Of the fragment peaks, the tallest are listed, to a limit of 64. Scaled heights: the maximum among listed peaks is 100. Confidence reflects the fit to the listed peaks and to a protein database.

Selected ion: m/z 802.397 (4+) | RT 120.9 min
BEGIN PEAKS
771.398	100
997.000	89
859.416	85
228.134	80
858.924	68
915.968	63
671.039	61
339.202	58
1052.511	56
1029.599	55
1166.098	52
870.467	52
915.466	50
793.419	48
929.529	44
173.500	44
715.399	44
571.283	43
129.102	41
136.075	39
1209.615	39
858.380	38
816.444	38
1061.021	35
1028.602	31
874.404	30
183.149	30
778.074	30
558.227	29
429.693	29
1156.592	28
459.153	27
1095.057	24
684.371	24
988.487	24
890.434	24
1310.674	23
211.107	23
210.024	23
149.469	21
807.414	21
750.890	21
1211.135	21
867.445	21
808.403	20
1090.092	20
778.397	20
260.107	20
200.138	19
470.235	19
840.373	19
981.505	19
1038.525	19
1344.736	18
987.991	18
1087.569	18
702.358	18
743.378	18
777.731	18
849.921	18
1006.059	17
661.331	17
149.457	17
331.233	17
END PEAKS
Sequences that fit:
1) VQSNC[Carbamidomethyl]SLSPIQYLTDDKTSAQVSLTEGHK (99%)
Mods: carbamidomethylation on C5; Monoisotopic mass: 3205.5561 Da; Intensity explained: 53%; Protein's organism: Mus musculus
Fragment ions: y7 = 771.40 | y18²⁺ = 997.00 | b2 = 228.13 | y16²⁺ = 858.92 | y17²⁺ 13C = 915.97 | internal-PIQ = 339.20 | y19-NH3²⁺ = 1052.51 | y21²⁺ = 1166.10 | y8 = 870.47 | y17²⁺ = 915.47 | y5 = 571.28 | y1-H2O = 129.10 | immonium Y = 136.08 | y22²⁺ = 1209.62 | b8-H2O = 858.38 | y19²⁺ = 1061.02 | y11 = 1156.59 | y6 = 684.37 | y18-NH3²⁺ = 988.49 | b2-NH3 = 211.11 | y14²⁺ = 750.89 | y15²⁺ = 808.40 | a2 = 200.14 | y4 = 470.24 | y9-NH3 = 981.51 | y18-H2O²⁺ = 987.99 | y21³⁺ = 777.73 | y16-H2O²⁺ = 849.92

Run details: The analysed material came from Mus musculus. Peptides were produced with trypsin as the protease. Fragmentation was carried out by HCD, with Orbitrap Fusion Lumos as the instrument.